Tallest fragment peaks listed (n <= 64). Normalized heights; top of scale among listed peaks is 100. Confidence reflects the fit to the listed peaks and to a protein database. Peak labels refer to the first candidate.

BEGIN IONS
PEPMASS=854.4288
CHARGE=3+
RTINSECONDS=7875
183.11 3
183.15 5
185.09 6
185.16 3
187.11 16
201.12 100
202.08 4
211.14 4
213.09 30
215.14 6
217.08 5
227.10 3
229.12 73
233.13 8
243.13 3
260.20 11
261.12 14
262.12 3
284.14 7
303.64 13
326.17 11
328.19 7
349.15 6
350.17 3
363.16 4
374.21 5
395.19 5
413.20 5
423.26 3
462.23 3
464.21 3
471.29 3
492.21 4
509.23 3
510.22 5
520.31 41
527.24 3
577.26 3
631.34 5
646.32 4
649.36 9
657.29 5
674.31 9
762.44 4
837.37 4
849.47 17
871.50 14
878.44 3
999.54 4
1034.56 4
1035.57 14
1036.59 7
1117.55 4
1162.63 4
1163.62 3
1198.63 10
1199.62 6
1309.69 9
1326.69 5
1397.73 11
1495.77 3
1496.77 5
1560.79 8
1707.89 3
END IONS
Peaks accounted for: 201.12 -> a2; 229.12 -> b2; 520.31 -> y4; 213.09 -> internal PD; 849.47 -> y7; 1035.57 -> y8; 261.12 -> internal PY; 260.20 -> y2; 1397.73 -> y11; 326.17 -> internal PDL; 1198.63 -> y9; 674.31 -> internal PDLSNF; 649.36 -> y5; 1560.79 -> y12; 233.13 -> internal PY-CO; 328.19 -> b3; 185.09 -> internal PD-CO; 215.14 -> internal IE-CO; 349.15 -> internal SNF; 374.21 -> internal PYL; 1326.69 -> y10; 631.34 -> y5-H2O; 413.20 -> internal PDLS; 202.08 -> internal SN; 762.44 -> y6; 1117.55 -> y18++; 363.16 -> internal YAQ; 243.13 -> internal IE; 227.10 -> internal EP; 527.24 -> internal PDLSN; 423.26 -> y3; 350.17 -> internal YK(+58.01); 462.23 -> internal LSNF
ID: DLVPDLSNFYAQYK(+58.01)SIEPYLK (favoured, 75%)
Observed mass: 2560.265 Da

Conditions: The study's record names Caenorhabditis elegans and Homo sapiens. The digesting enzyme was trypsin. Acquisition details: instrument Q Exactive HF, fragmentation HCD.